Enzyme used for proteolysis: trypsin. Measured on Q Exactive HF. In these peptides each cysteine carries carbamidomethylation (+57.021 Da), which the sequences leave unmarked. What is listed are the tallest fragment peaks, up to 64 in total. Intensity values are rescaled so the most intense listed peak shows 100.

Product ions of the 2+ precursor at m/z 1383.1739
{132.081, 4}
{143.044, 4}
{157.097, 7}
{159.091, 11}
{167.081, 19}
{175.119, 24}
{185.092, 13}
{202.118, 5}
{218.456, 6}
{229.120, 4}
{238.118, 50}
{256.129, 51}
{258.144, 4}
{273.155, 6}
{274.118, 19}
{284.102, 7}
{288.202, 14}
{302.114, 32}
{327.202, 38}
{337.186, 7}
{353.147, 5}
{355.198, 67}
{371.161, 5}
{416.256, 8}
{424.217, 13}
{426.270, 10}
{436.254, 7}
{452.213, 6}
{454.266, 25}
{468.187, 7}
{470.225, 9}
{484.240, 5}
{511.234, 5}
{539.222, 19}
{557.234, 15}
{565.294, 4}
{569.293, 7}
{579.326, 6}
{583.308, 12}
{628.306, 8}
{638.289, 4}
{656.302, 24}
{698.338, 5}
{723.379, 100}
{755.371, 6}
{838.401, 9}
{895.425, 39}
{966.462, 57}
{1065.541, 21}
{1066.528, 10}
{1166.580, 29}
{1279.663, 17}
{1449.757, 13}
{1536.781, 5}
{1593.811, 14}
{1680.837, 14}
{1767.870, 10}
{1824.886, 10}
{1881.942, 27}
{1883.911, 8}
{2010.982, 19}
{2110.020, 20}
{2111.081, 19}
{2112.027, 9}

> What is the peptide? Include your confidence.
* DWPSAVVEGGSSGSGLLTVAGDGSYQLR, probability 99%

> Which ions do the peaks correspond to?
y1 = 175.119, y2 = 288.202, y3 = 416.256, y4 = 579.326, y6 = 723.379, y7 = 838.401, y8 = 895.425, y9 = 966.462, y10 = 1065.541, y11 = 1166.580, y12 = 1279.663, y14 = 1449.757, y15 = 1536.781, y16 = 1593.811, y17 = 1680.837, y18 = 1767.870, y19 = 1824.886, y20 = 1881.942, y21 = 2010.982, y22 = 2110.020, b2 = 302.114, b5 = 557.234, b6 = 656.302, b7 = 755.371, b2-18 = 284.102, b4-18 = 468.187, b5-18 = 539.222, b6-18 = 638.289, a2 = 274.118, a6 = 628.306, int(PS-28) = 157.097, int(PS-18) = 167.081, int(PS) = 185.092, int(VE) = 229.120, int(PSA-18) = 238.118, int(PSA) = 256.129, int(SAV) = 258.144, int(PSAV) = 355.198, int(PSAVV) = 454.266, int(PSAVVE) = 583.308, W immonium = 159.091